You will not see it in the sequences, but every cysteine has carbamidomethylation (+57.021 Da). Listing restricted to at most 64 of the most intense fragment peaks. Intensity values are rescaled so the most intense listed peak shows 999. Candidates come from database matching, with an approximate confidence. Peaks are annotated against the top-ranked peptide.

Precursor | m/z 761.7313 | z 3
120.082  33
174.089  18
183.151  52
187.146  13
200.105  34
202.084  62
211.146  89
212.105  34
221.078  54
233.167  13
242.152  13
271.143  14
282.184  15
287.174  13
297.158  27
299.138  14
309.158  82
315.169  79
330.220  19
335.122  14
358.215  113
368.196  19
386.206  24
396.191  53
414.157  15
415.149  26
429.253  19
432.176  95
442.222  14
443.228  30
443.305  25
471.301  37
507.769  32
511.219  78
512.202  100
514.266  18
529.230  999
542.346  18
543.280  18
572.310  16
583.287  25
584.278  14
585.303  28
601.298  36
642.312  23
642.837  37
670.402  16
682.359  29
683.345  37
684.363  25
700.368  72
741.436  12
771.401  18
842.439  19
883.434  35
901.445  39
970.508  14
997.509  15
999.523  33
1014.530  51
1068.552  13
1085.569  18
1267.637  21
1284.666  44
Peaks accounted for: 221.078 (y2 +SD); 335.122 (y3 +N); 432.176 (y4 +P); 529.230 (y5 +P); 642.312 (y6 +I); 999.523 (y9 +PLF); 202.084 (b2 +NS); 315.169 (b3 +L); 443.228 (b4 +Q); 601.298 (b6 +SA); 700.368 (b7 +V); 901.445 (b9 +SN); 1014.530 (b10 +I); 1085.569 (b11 +A); 1284.666 (b13 +QA); 415.149 (y4-NH3); 511.219 (y5-H2O); 512.202 (y5-NH3); 297.158 (b3-H2O); 583.287 (b6-H2O); 584.278 (b6-NH3); 682.359 (b7-H2O); 683.345 (b7-NH3); 883.434 (b9-H2O); 997.509 (b10-NH3); 1267.637 (b13-NH3); 174.089 (a2); 287.174 (a3); 183.151 (internal PL-CO); 200.105 (internal AQ); 211.146 (internal PL); 212.105 (internal PN); 242.152 (internal LQ); 271.143 (internal AQA); 282.184 (internal APL); 299.138 (internal PNS); 309.158 (internal PPN); 358.215 (internal PLF); 368.196 (internal AQAP); 386.206 (internal QSAV); 396.191 (internal PPNS); 429.253 (internal APLF); 471.301 (internal PLFI); 120.082 (Imm-F)
Best hit: NSLQSAVSNIAQAPLFIPPNSD
Chance of being right: 99%
Modifications: none
Error: +7.8 ppm
Matched intensity: 88%
Protein match: Calcium-activated chloride channel regulator 2 (CLCA2, Q9UQC9)
Position in protein: 872-893
Protein's organism: Homo sapiens

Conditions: Species: Homo sapiens. The experiment used HCD for fragmentation.